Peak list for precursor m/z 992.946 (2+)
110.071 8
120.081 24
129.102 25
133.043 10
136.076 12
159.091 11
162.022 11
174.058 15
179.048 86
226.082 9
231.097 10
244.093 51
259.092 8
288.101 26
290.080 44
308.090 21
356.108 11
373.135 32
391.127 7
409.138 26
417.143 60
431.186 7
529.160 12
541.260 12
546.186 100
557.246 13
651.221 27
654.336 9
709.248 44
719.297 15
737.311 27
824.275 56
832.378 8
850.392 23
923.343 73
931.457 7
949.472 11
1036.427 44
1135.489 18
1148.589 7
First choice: [Acetyl]-MNEEYDVIVLGTGLTEC[Carbamidomethyl] 99%
Molecular formula: C84H133N19O32S2
Calculated monoisotopic mass: 1983.8805 Da
Cleavages seen: 13 of 16
Source protein: Rab GDP dissociation inhibitor beta (GDI2, P50395)
Protein's organism: Homo sapiens
Observed mass: 1983.877 Da
Order taken from the database: G11-L14
What each peak is:
ion	m/z
b(4)	546.186
y(1)	179.048
b(7)	923.343
b(3)	417.143
b(6)	824.275
int(NE)	244.093
y(2)-H2O	290.080
b(8)	1036.427
b(5)	709.248
int(NEE)	373.135
y(7)	737.311
y(3)	409.138
b(2)	288.101
y(8)	850.392
y(2)	308.090
b(9)	1135.489
y(7)-H2O	719.297
b(1)	174.058
b(4)-NH3	529.160
Y immonium	136.076
y(9)	949.472
int(TE)	231.097
C(cam) immonium	133.043
int(NE-H2O)	226.082
y(8)-H2O	832.378
int(EE)	259.092
y(9)-H2O	931.457
y(3)-H2O	391.127

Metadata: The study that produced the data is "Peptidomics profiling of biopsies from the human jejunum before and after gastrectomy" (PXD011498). The sample was sourced from Homo sapiens. Experimental condition: material: jejunum biopsy tissue; extract: peptides, guanidine HCl homogenate, acetonitrile precipitation, HLB solid phase extraction, reduced and alkylated. The analysis was done without digesting the sample with a protease. Note that the instrument was Q Exactive.